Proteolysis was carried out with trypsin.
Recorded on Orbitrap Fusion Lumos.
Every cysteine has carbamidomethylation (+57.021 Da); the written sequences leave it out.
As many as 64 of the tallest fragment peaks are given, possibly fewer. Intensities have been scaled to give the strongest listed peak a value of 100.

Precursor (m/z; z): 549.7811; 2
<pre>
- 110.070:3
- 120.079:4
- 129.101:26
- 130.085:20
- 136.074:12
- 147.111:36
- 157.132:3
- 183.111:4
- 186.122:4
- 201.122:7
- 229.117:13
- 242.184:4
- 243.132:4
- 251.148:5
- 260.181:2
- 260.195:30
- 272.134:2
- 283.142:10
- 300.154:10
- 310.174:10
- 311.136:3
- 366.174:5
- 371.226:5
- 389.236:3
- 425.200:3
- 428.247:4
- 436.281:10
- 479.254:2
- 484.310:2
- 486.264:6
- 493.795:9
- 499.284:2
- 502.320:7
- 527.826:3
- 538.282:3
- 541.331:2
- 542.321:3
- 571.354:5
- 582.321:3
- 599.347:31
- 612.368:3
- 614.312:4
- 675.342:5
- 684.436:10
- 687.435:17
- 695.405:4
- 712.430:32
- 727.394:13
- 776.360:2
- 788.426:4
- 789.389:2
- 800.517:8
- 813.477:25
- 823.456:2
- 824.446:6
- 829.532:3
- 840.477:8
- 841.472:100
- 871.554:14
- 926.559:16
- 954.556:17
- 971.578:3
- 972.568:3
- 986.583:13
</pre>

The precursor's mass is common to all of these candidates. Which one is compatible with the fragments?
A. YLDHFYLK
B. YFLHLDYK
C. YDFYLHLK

Answer: B (YFLHLDYK).

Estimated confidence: 0.99
Identified fragments:
110.070,immonium H
120.079,immonium F
129.101,y(1)-H2O
130.085,y(1)-NH3
136.074,immonium Y
147.111,y(1)
272.134,b(4)-H2O++
283.142,a(2)
310.174,y(2)
311.136,b(2)
425.200,y(3)
538.282,y(4)
675.342,y(5)
788.426,y(6)
789.389,b(6)